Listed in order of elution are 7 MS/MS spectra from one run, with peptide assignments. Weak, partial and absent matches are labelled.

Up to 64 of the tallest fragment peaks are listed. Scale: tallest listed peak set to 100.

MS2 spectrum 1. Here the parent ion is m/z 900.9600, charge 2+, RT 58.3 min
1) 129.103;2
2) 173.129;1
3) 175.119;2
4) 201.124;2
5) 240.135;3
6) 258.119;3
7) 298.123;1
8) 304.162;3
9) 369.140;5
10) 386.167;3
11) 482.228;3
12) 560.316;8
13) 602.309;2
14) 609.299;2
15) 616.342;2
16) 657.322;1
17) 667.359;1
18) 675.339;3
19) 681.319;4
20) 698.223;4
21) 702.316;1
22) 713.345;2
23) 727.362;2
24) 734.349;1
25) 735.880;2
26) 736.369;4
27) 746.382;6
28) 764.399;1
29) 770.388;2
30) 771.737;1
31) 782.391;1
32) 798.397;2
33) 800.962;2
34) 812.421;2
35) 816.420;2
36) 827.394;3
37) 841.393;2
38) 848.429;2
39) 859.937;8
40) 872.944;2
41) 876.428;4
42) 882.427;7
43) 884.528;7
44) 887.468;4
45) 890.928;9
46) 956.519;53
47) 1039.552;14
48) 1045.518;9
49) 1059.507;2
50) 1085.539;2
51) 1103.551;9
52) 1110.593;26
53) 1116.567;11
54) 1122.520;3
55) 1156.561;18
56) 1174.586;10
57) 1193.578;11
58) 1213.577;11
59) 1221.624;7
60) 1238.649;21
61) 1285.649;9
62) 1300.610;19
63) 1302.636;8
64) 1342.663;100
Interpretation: QEQIQAM[Oxidation]PLADSQAVR
Match confidence: probable, 90%
Alternative assignments: none
Modified residues: oxidation on M7 | Monoisotopic mass: 1799.8836 Da
Fragment ions: 175.119 y1 | 369.140 b3-17 | 386.167 b3 | 482.228 b4-17 | 560.316 y5 | 609.299 b5-18 | 657.322 y6-18 | 675.339 y6 | 681.319 b6-17 | 746.382 y7 | 956.519 y9 | 1039.552 y10-64 | 1085.539 y10-18 | 1103.551 y10 | 1110.593 y11-64 | 1156.561 y11-18 | 1174.586 y11 | 1238.649 y12-64 | 1302.636 y12

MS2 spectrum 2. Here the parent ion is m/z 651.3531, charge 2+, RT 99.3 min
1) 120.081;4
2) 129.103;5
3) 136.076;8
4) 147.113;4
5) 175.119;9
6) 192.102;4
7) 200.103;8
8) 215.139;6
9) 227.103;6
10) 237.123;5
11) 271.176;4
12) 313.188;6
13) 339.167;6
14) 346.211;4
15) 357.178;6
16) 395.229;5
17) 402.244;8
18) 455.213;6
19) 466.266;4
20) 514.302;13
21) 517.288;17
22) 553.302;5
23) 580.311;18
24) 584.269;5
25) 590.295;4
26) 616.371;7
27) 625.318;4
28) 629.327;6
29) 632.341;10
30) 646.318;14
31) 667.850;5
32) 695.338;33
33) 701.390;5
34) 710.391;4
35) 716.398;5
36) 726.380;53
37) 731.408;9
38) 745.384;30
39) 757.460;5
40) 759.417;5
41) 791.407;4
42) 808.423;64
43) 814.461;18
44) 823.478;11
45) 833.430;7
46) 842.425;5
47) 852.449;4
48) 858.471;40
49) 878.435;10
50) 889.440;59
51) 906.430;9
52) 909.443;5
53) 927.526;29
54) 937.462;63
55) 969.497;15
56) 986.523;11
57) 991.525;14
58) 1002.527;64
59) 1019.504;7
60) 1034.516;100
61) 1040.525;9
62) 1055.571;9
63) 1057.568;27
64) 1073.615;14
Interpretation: GAAVLYPDELPR picked at isotope +1
Match confidence: confident, 99%
Alternative assignments: none
Modified residues: none | Monoisotopic mass: 1299.6823 Da
Fragment ions: 136.076 Imm-Y | 175.119 y1 | 200.103 b3 | 455.213 int PDEL | 514.302 y4 | 629.327 y5 | 726.380 y6 | 889.440 y7 | 1002.527 y8

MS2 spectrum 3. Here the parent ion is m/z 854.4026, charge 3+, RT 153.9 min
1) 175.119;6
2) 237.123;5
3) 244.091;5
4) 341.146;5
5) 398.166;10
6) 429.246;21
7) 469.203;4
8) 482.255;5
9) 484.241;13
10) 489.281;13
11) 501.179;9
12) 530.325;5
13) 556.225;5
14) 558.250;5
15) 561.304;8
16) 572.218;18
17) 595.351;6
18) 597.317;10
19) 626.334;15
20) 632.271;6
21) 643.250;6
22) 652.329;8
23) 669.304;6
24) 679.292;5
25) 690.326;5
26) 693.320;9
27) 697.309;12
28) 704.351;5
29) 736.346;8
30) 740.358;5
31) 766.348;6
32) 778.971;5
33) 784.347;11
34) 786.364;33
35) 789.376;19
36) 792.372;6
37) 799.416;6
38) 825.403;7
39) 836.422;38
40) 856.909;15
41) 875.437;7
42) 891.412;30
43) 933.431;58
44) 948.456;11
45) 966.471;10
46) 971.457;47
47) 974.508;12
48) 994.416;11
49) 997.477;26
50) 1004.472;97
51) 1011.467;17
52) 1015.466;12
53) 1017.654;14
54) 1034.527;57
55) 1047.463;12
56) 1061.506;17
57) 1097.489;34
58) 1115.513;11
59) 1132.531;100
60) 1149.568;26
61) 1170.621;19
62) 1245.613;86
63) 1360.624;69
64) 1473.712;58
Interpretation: GLVDM[Oxidation]SPDQQLDIQAFC[Carbamidomethyl]HQVSR picked at isotope +1
Match confidence: probable, 95%
Alternative assignments: none
Modified residues: oxidation on M5 and carbamidomethylation on C17 | Monoisotopic mass: 2559.1846 Da
Fragment ions: 175.119 y1 | 244.091 int DQ | 341.146 int PDQ | 469.203 int PDQQ | 489.281 y4 | 558.250 y9-17^2 | 626.334 y5 | 652.329 b7-64 | 697.309 int PDQQLD | 786.364 y6 | 856.909 y14-17^2 | 933.431 y7 | 971.457 y16^2 | 1004.472 y8 | 1115.513 y9-17 | 1132.531 y9 | 1245.613 y10 | 1360.624 y11 | 1473.712 y12

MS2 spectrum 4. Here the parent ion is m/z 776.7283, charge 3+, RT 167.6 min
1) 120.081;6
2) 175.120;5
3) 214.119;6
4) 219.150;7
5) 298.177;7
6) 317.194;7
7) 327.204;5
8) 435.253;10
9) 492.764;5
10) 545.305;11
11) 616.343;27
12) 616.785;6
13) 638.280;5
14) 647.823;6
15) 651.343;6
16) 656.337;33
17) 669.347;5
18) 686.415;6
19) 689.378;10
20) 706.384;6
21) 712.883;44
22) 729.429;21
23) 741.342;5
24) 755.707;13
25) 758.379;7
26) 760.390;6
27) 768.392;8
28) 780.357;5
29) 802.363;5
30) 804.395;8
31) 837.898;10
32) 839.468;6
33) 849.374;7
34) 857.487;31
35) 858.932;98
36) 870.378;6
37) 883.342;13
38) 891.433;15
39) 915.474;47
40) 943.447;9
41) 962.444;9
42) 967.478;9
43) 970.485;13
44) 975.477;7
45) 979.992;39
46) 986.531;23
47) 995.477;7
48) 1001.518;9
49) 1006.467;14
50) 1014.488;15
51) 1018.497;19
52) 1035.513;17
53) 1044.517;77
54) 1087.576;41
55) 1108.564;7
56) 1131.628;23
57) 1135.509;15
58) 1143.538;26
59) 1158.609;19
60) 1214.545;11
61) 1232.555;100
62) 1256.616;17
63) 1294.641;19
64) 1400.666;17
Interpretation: TTLNGVTPADEAATEQLAEQLR
Match confidence: probable, 90%
Alternative assignments: none
Modified residues: none | Monoisotopic mass: 2327.1605 Da
Fragment ions: 175.120 y1 | 298.177 b3-18 | 545.305 y4 | 616.343 y5 | 729.429 y6 | 839.468 y7-18 | 857.487 y7 | 970.485 b10 | 986.531 y8 | 1087.576 y9 | 1158.609 y10

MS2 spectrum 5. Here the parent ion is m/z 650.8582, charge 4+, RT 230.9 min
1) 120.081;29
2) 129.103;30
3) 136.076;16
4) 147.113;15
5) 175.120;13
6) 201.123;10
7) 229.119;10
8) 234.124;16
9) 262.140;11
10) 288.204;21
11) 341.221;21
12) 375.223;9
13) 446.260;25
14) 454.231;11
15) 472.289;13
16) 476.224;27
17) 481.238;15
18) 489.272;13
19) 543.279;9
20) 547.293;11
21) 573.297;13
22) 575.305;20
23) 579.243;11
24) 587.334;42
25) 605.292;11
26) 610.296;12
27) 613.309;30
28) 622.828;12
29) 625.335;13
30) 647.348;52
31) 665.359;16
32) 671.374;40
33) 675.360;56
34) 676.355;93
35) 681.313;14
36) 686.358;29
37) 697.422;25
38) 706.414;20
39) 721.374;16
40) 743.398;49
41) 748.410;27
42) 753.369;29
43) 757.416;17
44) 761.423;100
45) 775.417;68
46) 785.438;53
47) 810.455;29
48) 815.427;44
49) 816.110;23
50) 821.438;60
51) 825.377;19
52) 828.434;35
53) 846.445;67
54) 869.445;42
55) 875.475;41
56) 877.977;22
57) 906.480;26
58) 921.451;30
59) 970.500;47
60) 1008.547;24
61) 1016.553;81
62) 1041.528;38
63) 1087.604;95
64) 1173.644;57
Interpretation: GVVEVTHDLQK[Carbamidomethyl]HLAGLGLTEAIDK
Match confidence: unlikely, 25%
Alternative assignments: GVVEVTH[Carbamidomethyl]DLQKHLAGLGLTEAIDK (unlikely, 20%); GVVEVTHDLQKH[Carbamidomethyl]LAGLGLTEAIDK (unlikely, 20%)
The peaks do not settle the modification site.
Fragment ions under the best match: 129.103 a2 | 147.113 y1 | 262.140 y2 | 375.223 y3 | 446.260 y4 | 575.305 y5 | 676.355 y6 | 748.410 b13-18^2 | 757.416 b13^2 | 815.427 y22^3 | 821.438 b15^2 | 828.434 y8-18 | 846.445 y8 | 877.977 b16^2 | 906.480 b17^2 | 1008.547 y18^2 | 1016.553 y10 | 1087.604 y11

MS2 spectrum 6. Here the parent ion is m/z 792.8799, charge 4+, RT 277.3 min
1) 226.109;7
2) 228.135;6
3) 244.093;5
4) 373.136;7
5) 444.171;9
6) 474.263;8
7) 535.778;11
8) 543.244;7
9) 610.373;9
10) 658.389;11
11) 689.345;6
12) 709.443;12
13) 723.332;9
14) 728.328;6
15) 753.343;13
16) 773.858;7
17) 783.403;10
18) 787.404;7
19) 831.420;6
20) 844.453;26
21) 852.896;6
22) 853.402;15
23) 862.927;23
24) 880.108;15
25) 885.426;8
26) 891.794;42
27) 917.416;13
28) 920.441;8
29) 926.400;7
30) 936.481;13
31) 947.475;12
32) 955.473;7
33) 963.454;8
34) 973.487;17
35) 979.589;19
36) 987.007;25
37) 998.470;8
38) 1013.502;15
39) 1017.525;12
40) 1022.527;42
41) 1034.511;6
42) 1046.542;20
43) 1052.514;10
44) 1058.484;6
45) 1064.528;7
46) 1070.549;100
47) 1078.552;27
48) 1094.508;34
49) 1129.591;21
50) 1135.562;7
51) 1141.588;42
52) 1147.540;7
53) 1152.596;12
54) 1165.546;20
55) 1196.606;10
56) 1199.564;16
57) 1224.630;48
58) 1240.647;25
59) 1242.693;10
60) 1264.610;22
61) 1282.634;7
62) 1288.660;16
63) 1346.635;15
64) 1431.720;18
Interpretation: no confident match

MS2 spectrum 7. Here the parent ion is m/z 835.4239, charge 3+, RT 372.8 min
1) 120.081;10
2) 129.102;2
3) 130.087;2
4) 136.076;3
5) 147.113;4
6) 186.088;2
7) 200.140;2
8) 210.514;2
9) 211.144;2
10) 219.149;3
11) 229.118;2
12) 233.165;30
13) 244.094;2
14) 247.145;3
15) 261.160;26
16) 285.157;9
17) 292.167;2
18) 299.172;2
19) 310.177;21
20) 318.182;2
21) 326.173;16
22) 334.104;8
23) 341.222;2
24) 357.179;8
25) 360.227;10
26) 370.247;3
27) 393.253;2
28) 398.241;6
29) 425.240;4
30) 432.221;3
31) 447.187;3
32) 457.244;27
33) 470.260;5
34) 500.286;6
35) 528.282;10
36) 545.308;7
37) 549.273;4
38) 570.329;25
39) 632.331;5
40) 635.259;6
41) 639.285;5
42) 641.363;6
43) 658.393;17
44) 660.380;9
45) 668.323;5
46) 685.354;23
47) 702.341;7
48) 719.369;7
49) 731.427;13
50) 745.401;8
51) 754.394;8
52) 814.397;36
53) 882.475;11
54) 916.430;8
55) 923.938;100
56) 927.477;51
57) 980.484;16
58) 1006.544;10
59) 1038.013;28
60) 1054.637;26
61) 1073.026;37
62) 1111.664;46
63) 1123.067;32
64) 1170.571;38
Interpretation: IFVANLPLDVTENELEDLFYK with a sodium ion in place of a proton (+21.982 Da) (unlocalised)
Match confidence: probable, 90%
Alternative assignments: none
Fragment ions: 120.081 Imm-F | 129.102 y1-18 | 130.087 y1-17 | 136.076 Imm-Y | 147.113 y1 | 186.088 int AN | 211.144 int LP | 219.149 int FV-28 | 229.118 int DL | 233.165 a2 | 244.094 int EN | 247.145 int FV | 261.160 b2 | 285.157 int VAN | 292.167 y2-18 | 299.172 int ANL | 310.177 y2 | 318.182 int FVA | 357.179 int NEL | 360.227 b3 | 398.241 int VANL | 432.221 int FVAN | 457.244 y3 | 528.282 b5-17 | 545.308 b5 | 570.329 y4 | 641.363 b6-17 | 658.393 b6 | 668.323 y5-17 | 685.354 y5 | 814.397 y6 | 923.938 y15^2 | 927.477 y7 | 980.484 y16^2 | 1073.026 y18^2 | 1170.571 y9

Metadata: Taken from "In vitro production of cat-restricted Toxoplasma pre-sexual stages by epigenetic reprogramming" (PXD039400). The study covers Homo sapiens and Toxoplasma gondii RH. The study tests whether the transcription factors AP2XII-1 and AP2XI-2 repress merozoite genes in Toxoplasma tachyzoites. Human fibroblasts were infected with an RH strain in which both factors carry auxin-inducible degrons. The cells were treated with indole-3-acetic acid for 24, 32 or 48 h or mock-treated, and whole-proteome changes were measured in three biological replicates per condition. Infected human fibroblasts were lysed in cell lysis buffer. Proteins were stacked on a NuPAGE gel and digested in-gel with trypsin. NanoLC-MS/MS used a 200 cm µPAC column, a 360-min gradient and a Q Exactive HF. Sample conditions: strain: RH AP2XII-1 mAID / AP2XI-2 mAID; material: infected human foreskin fibroblast cells; genotype: AP2XII-1 and AP2XI-2 conditional double knockdown (auxin-inducible degron); treatment: indole-3-acetic acid (AP2 depletion); time: 48 h; medium: DMEM with 10% fetal bovine serum. The protease used was trypsin. The experiment used Q Exactive HF as its mass spectrometer.